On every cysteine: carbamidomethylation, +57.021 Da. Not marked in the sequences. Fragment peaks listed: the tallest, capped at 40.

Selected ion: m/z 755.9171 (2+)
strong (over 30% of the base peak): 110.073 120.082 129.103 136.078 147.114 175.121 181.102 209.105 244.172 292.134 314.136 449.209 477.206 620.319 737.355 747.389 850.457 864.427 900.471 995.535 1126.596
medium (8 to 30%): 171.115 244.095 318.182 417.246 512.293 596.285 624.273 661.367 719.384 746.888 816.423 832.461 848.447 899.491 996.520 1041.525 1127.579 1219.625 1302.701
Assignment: HADSNIVIMLVGNK
Assignment confidence: 0.80
Measured neutral mass: 1509.820 Da
Assignments:
110.07 imm. H
129.10 y1-H2O
147.11 y1
209.11 b2
318.18 y3
417.25 y4
661.37 y6
737.36 b7
746.89 precursor-H2O(2+)
747.39 precursor-NH3(2+)
850.46 b8
1302.70 y12

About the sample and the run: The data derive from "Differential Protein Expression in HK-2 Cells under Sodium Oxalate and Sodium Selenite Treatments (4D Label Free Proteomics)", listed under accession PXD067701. Taxonomy: Homo sapiens. The sample: strain: HK-2; material: cells. Digestion: trypsin. The fragmentation method was HCD, and the measurements were made on Q Exactive.